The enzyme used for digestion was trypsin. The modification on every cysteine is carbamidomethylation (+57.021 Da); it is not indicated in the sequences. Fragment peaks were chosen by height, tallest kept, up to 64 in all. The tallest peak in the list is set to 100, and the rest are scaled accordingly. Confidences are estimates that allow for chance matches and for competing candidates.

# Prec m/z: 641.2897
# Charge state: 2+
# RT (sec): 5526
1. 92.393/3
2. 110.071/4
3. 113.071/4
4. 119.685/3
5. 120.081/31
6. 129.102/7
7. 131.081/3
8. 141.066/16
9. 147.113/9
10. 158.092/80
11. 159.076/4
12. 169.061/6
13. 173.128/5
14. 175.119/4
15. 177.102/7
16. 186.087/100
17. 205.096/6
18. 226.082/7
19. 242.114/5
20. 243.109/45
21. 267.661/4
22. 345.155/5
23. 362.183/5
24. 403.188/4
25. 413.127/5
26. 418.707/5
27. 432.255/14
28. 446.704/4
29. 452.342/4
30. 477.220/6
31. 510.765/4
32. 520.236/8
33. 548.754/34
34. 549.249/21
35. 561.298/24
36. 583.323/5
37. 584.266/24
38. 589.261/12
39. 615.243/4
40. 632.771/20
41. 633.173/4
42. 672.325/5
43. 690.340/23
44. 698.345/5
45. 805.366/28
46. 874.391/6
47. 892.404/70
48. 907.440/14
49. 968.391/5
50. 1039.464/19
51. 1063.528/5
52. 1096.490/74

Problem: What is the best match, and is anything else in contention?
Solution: NAGFSDEEREK
Estimated confidence: 99%

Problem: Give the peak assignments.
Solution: 120.081 (imm(F)), 129.102 (y1-H2O), 147.113 (y1), 158.092 (a2), 169.061 (b2-NH3), 177.102 (internal GF-CO), 186.087 (b2), 205.096 (internal GF), 226.082 (b3-NH3), 243.109 (b3), 403.188 (y6++), 432.255 (y3), 446.704 (y7++), 520.236 (y8++), 548.754 (y9++), 561.298 (y4), 584.266 (y10++), 632.771 (prec-NH3++), 672.325 (y5-H2O), 690.340 (y5), 805.366 (y6), 874.391 (y7-H2O), 892.404 (y7), 1039.464 (y8), 1096.490 (y9)

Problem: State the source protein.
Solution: Exodeoxyribonuclease III (B0X64_07715, A0A4Y4UFV8, Helicobacter pylori), residues 163 to 173; number of other genes with the same peptide: 18.

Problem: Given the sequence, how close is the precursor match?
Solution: The calculated m/z equals 641.2889; accordingly, the error equals +1.2 ppm.

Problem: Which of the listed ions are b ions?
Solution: b2 and b3.

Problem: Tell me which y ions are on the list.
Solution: y1, y3, y4, y5, y6, y7, y8, y9 and y10.